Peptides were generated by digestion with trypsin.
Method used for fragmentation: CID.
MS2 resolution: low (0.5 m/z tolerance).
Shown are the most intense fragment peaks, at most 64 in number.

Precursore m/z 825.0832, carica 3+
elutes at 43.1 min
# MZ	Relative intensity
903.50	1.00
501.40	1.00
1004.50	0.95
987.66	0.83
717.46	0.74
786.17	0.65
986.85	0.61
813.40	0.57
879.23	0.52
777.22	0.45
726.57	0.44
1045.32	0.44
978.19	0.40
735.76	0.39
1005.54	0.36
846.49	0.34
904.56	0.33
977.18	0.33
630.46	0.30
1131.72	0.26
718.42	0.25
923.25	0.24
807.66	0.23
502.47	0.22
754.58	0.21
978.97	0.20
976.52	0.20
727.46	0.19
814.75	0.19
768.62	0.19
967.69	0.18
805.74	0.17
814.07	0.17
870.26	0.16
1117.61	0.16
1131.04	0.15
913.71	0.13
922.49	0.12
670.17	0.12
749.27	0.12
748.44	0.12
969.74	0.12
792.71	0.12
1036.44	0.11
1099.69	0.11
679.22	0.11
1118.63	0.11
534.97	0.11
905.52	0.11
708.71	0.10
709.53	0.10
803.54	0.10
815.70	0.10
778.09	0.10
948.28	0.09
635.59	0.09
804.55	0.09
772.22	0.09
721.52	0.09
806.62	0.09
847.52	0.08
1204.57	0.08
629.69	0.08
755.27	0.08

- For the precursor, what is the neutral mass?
  Subtract 1.00728 from the m/z and multiply the result by 3: 2472.228 Da.

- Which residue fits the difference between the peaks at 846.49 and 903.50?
  The residue matching the gap of 57.01 is glycine (G), residue mass 57.02.

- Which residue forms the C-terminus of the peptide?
  The residue is arginine (R).

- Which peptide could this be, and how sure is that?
  VITAHGFKVDNSSLTGESEPQTR (secure)

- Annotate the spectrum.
  501.40 y4; 502.47 y4 13C; 534.97 b10 2+; 630.46 y5; 635.59 b12 2+; 679.22 b13 2+; 717.46 y6; 718.42 y6 13C; 726.57 b7; 727.46 b7 13C; 735.76 b14 2+; 786.17 b15 2+; 814.75 b16 2+; 846.49 y7; 847.52 y7 13C; 879.23 b17 2+; 903.50 y8; 904.56 y8 13C; 913.71 b18-H2O 2+; 922.49 b18 2+; 948.28 y17 2+; 976.52 y18 2+; 978.19 b19-H2O 2+; 1004.50 y9; 1005.54 y9 13C; 1045.32 y19 2+; 1099.69 b21 2+ or y10-H2O; 1117.61 y10; 1118.63 y10 13C; 1131.04 y21 2+